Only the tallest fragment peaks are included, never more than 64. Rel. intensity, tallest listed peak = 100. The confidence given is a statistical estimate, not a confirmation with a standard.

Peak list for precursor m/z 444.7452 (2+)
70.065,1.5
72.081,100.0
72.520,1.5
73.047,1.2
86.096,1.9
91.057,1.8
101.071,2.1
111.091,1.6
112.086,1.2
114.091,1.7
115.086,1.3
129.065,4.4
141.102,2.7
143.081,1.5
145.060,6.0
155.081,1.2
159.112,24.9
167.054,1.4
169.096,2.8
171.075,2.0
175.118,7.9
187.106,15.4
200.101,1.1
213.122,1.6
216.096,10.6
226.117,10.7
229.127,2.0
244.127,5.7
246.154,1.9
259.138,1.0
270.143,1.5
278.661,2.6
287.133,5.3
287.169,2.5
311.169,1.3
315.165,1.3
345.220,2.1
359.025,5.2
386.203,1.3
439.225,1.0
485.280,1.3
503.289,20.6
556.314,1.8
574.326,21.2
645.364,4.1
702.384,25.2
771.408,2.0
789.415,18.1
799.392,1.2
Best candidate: VSGAAGTVAR
Estimated confidence: near certain
Modifications: none
Calculated mass: 887.4825 Da
Mass error: -7.5 ppm
Matched intensity: 91%
Bonds covered: 8 of 9
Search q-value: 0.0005
Source protein: DNA-directed RNA polymerase subunit beta' (rpoC, A0A0K2G9J9)
Position in protein: 1079-1088
Species: Nitrospira moscoviensis
Peak labels:
  72.08 imm V
  101.07 internal-GA-CO
  112.09 imm R-NH3
  115.09 internal-AA-CO
  129.07 internal-GA
  143.08 internal-AA
  145.06 internal-SG
  159.11 a2
  169.10 b2-H2O
  175.12 y1
  187.11 b2
  200.10 internal-GAA
  216.10 internal-SGA
  226.12 b3-H2O
  229.13 y2-NH3
  244.13 b3
  246.15 y2
  278.66 y6-H2O(2+)
  287.13 internal-SGAA
  287.17 a4
  315.17 b4
  345.22 y3
  386.20 b5
  485.28 y5-H2O
  503.29 y5
  556.31 y6-H2O
  574.33 y6
  645.36 y7
  702.38 y8
  771.41 y9-H2O
  789.42 y9

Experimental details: Sampled organism(s): Nitrospira moscoviensis. Digestion enzyme: trypsin. MS used: Q Exactive.